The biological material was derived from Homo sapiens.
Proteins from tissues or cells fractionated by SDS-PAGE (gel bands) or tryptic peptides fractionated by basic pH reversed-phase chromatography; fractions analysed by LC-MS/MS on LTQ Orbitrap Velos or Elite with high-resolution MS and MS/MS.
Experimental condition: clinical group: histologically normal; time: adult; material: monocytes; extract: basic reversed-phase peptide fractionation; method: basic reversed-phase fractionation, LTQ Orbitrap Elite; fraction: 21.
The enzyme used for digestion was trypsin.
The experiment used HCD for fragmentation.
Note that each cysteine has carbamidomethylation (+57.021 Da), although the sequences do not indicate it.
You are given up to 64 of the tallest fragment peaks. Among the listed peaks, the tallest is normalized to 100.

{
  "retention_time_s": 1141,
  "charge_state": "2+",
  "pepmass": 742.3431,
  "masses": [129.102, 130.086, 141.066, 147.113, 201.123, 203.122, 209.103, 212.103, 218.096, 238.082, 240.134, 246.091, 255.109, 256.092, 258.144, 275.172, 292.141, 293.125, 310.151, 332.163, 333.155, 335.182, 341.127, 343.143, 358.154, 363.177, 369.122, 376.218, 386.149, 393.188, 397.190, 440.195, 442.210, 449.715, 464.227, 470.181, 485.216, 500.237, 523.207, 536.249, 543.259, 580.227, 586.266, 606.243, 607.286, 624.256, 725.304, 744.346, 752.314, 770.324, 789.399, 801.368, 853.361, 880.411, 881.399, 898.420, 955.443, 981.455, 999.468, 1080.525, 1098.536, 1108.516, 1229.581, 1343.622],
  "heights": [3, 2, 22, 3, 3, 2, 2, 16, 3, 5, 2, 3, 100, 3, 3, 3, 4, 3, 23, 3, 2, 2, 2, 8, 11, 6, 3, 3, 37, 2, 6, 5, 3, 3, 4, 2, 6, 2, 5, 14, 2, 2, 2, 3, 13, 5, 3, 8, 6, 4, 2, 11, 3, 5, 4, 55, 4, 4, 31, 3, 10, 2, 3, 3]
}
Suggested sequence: [Carbamyl]-PNMVTPGHACTQK, probability 99%
Calculated monoisotopic mass: 1482.6708 Da
Mass error: +0.6 ppm
Intensity explained: 79%
Bonds covered: 12 of 12
From protein: Fructose-bisphosphate aldolase A (ALDOA, P04075)
Explained peaks: {"y1": 147.113, "y2": 275.172, "y3": 376.218, "y4": 536.249, "y5": 607.286, "y6": 744.346, "y7": 801.368, "y8": 898.420, "y8^2": 449.715, "y9": 999.468, "y9^2": 500.237, "y10": 1098.536, "y11": 1229.581, "y12": 1343.622, "b1": 141.066, "b2": 255.109, "b3": 386.149, "b4": 485.216, "b5": 586.266, "y1-H2O": 129.102, "y1-NH3": 130.086, "y2-NH3": 258.144, "y8-H2O": 880.411, "y8-NH3": 881.399, "y9-H2O": 981.455, "y10-H2O": 1080.525, "b2-NH3": 238.082, "b3-NH3": 369.122, "a3": 358.154, "int. VT": 201.123, "int. HA": 209.103, "int. NM-CO": 218.096, "int. NM": 246.091, "int. PGH": 292.141, "int. MVT": 332.163, "int. PGHA": 363.177, "int. TPGH": 393.188, "int. HACT": 470.181, "int. PGHAC": 523.207, "int. PGHACT": 624.256}